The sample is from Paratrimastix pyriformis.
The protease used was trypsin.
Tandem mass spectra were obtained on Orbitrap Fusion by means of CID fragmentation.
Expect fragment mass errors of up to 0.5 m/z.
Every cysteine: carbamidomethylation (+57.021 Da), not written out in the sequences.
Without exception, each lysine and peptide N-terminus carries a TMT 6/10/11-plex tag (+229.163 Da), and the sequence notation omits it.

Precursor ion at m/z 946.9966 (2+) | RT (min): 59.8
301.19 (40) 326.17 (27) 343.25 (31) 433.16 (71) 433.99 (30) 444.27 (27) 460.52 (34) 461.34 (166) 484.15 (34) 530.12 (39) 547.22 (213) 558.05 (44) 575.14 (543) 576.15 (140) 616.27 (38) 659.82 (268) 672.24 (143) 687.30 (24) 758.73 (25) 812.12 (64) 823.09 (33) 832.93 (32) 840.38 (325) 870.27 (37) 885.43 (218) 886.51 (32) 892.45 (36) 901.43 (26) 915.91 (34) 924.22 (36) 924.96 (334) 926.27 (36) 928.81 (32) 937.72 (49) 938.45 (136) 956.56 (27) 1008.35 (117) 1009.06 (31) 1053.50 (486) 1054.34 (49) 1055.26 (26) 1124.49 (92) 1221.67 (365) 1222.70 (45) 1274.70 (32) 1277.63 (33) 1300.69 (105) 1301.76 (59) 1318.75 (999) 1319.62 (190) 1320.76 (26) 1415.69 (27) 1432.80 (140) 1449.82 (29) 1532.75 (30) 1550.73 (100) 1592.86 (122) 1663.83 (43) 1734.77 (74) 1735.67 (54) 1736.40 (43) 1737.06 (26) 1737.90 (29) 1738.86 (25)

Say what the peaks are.
y3+ +PAR = 343.25, y4+ +T = 444.27, y6+ +AT = 616.27, y7+ +A = 687.30, y9+ +PT = 885.43, y10+ +A = 956.56, y11+ +P = 1053.50, y12+ +A = 1124.49, y13+ +P = 1221.67, y14+ +P = 1318.75, y14++ = 659.82, y15+ +N = 1432.80, y16+ +C = 1592.86, b1+ +A = 301.19, b2+ +C = 461.34, b3+ +N = 575.14, b4+ +P = 672.24, b6+ +PA = 840.38, b8+ +PA = 1008.35, b11+ +PTA = 1277.63, b13+ +AT = 1449.82, b14+ +T = 1550.73, y3-NH3+ = 326.17, y14-H2O+ = 1300.69, y15-NH3+ = 1415.69, b3-NH3+ = 558.05, b14-H2O+ = 1532.75, a2+ = 433.16, a3+ = 547.22, b3+ isotope = 576.15, y9+ isotope = 886.51, y11+ isotope = 1054.34, y13+ isotope = 1222.70, y14+ isotope = 1319.62

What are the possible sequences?
ACNPPAPAPTAATTPAR
P(correct): 99%

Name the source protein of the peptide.
Nucleoporin protein Ndc1-Nup (PAPYR_6953, A0ABQ8UEA3), residues 449 to 465.